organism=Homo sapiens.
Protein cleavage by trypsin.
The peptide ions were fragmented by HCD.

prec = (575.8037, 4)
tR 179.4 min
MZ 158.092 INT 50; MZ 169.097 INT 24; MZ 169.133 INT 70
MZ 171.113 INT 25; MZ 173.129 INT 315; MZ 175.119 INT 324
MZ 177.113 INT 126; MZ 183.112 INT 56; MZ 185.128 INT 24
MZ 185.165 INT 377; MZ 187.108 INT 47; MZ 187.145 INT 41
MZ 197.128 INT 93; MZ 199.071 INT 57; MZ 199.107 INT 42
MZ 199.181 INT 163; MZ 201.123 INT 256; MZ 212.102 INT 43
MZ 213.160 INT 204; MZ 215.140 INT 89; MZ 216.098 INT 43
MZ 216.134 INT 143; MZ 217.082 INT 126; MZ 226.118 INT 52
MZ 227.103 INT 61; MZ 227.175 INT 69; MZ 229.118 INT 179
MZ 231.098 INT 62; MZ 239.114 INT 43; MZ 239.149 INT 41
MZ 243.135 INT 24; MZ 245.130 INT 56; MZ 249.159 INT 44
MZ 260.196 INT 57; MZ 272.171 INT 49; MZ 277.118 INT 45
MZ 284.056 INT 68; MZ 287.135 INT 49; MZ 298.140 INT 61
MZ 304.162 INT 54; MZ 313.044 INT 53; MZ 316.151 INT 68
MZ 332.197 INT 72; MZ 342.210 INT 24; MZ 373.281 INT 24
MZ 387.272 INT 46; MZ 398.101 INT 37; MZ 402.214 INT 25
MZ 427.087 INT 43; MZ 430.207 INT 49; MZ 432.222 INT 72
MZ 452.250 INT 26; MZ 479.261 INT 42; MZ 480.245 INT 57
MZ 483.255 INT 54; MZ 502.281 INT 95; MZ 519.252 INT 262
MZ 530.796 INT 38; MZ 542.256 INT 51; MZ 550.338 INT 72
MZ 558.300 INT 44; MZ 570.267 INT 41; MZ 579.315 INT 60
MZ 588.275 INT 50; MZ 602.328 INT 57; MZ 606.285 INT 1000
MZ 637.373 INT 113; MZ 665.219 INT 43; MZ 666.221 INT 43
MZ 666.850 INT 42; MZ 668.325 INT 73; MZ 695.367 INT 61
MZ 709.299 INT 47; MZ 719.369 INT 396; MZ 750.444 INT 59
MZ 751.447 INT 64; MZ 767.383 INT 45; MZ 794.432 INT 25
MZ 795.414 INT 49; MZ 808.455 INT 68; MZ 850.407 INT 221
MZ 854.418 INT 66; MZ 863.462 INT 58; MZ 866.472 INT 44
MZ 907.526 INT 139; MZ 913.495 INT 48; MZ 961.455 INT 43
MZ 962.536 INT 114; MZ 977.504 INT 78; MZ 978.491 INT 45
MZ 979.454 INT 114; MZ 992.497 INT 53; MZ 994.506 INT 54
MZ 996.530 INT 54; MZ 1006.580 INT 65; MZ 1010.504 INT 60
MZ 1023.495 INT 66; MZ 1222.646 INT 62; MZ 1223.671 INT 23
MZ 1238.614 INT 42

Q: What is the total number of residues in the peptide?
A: Residues: 21.

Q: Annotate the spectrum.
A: y1-17 at 158.092; int(VS-18) at 169.097; int(LS-28) at 173.129; y1 at 175.119; int(LS-18) at 183.112; a2 at 185.165; int(VS) at 187.108; int(SE-18) at 199.071; int(PE-28) at 199.107; int(LS) at 201.123; b2 at 213.160; int(SQ) at 216.098; int(SK) at 216.134; int(SE) at 217.082; int(PE) at 227.103; int(EV) at 229.118; int(ML) at 245.130; y2-17 at 287.135; int(VSE-18) at 298.140; y2 at 304.162; int(VSE) at 316.151; y3 at 432.222; int(KPPE) at 452.250; int(PPEGV) at 480.245; y4 at 519.252; int(PPEGVV) at 579.315; y5-18 at 588.275; y5 at 606.285; y6 at 719.369; b8 at 808.455; y7 at 850.407; b9 at 907.526; y8 at 979.454; y18-17^2 at 992.497

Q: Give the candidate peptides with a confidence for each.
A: VLSKPPEGVVSEVEMLSSQER
Probability correct: 99%

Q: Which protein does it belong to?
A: A-kinase anchor protein 12 (AKAP12, Q02952), residues 488 to 508.

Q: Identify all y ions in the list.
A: y1, y2, y3, y4, y5, y6, y7 and y8.

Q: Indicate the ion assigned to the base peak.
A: The m/z 606.285 peak is y5, meaning the last 5 residues (SSQER), charge 1+.

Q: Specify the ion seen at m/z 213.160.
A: The ion observed at m/z 213.160 is b2. It represents the first 2 residues (VL), charge 1+.